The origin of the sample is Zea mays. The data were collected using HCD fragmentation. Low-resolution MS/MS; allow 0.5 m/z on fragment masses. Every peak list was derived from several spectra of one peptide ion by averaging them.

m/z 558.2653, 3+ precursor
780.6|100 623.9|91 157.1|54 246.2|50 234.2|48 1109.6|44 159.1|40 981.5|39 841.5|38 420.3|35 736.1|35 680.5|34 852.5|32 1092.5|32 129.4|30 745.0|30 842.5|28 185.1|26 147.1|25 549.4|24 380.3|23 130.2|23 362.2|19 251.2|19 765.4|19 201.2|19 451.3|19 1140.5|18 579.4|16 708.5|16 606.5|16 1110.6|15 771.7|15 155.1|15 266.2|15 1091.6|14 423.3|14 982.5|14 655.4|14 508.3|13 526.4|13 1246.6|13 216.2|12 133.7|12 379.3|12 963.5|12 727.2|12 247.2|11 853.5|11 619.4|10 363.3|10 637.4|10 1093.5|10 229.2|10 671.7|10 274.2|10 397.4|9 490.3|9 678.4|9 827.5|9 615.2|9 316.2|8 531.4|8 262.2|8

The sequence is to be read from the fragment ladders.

Since the precursor at m/z 558.2653 has charge 3+, its neutral mass is 1671.774 Da.

y fragments, read from the C-terminus, starting with one water and one proton (19.018):
y1 147.1: +128.1 = K/Q
y2 234.2: +87.1 = S
y3 420.3: +186.1 = W
y4 549.4: +129.1 = E
y5 678.4: +129.0 = E
y6 765.4: +87.0 = S
y7 852.5: +87.1 = S
y8 981.5: +129.0 = E
y9 1109.6: +128.1 = K/Q
y10 1246.6: +137.0 = H
Last y ion to MH+: 426.2 = a gap (residues unknown)

Sequence with mass gaps: [426.2 Da]H(K/Q)ESSEEWS(K/Q).

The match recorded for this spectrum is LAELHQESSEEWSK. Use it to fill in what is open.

LAEL weighs 426.248, for the gap of 426.2.
Total: 1671.774 Da calculated, 1671.774 Da from the precursor.

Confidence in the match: secure, 99%
Labelled peaks: y1 = 147.1; a2 = 157.1; immonium W = 159.1; b2 = 185.1; y2-18 = 216.2; y2 = 234.2; y3 = 420.3; y4-18 = 531.4; y4 = 549.4; y10(2+) = 623.9; y5 = 678.4; y11(2+) = 680.5; y12-18(2+) = 736.1; y12(2+) = 745.0; y6 = 765.4; y13(2+) = 780.6; y7 = 852.5; y7 13C = 853.5; y8-18 = 963.5; y8 = 981.5; y8 13C = 982.5; y9 = 1109.6; y9 13C = 1110.6; y10 = 1246.6